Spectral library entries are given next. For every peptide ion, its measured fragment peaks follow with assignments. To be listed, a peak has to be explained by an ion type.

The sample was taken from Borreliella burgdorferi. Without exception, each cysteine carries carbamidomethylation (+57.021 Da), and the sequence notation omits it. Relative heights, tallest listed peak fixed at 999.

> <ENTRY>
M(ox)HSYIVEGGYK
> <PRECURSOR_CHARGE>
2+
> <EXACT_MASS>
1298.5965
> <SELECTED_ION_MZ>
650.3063
|ProductMz|RA|label|
|:---|:---|:---|
|110.072|123|immonium H|
|129.103|170|y_1-H2O|
|130.087|120|y_1-NH3|
|136.076|213|immonium Y|
|147.113|237|y_1|
|221.104|618|b_2-CH4SO|
|225.099|54|internal HS|
|251.103|49|internal SY|
|257.107|113|a_2|
|267.092|54|b_2-H2O|
|278.114|117|internal GGY|
|285.102|533|b_2|
|308.136|97|b_3-CH4SO|
|310.177|116|y_2|
|354.125|44|b_3-H2O|
|364.188|88|internal SYI|
|367.199|98|y_3|
|372.135|135|b_3|
|424.221|416|y_4|
|507.203|31|a_4|
|517.188|78|b_4-H2O|
|535.199|79|b_4|
|535.253|73|y_5-H2O|
|553.264|278|y_5|
|567.784|125|y_10-H2O++|
|576.790|173|y_10++|
|584.285|35|b_5-CH4SO|
|618.308|146|parent-CH4SO++|
|620.288|37|a_5|
|641.302|77|parent-H2O++|
|648.283|119|b_5|
|652.332|350|y_6|
|683.353|26|b_6-CH4SO|
|747.352|72|b_6|
|765.416|250|y_7|
|876.394|29|b_7|
|926.439|40|b_9-CH4SO|
|928.480|419|y_8|
|990.438|57|b_9|
|997.502|112|y_9-H2O|
|1015.512|999|y_9|
|1152.572|97|y_10|
//
Probability: 0.99

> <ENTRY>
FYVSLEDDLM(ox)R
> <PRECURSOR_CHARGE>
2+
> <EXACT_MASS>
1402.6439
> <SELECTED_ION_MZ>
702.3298
|ProductMz|RA|label|
|:---|:---|:---|
|120.081|480|immonium F|
|136.076|588|immonium Y|
|175.119|178|y_1|
|283.145|999|a_2|
|311.139|565|b_2|
|371.240|55|y_3-CH4SO|
|410.209|77|b_3|
|435.239|55|y_3|
|479.230|60|b_4-H2O|
|486.266|84|y_4-CH4SO|
|550.267|60|y_4|
|601.295|112|y_5-CH4SO|
|665.290|141|y_5|
|730.339|214|y_6-CH4SO|
|794.338|197|y_6|
|843.422|210|y_7-CH4SO|
|907.418|110|y_7|
|930.455|725|y_8-CH4SO|
|994.453|383|y_8|
|1029.523|525|y_9-CH4SO|
|1093.520|243|y_9|
|1192.587|54|y_10-CH4SO|
//
Probability: 0.99

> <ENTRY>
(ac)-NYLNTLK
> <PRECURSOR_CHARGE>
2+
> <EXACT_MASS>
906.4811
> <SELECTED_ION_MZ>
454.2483
|ProductMz|RA|label|
|:---|:---|:---|
|84.081|131|immonium K-NH3|
|86.097|362|immonium L/I|
|129.103|283|y_1-H2O|
|130.087|165|y_1-NH3|
|147.113|297|y_1|
|242.187|56|y_2-H2O|
|260.197|345|y_2|
|292.130|191|a_2|
|311.172|104|internal LNT-H2O|
|320.125|404|b_2|
|329.183|226|internal LNT|
|433.209|69|b_3|
|442.267|56|internal LNTL|
|475.288|733|y_4|
|570.362|63|y_5-H2O|
|588.372|999|y_5|
//
Probability: 0.99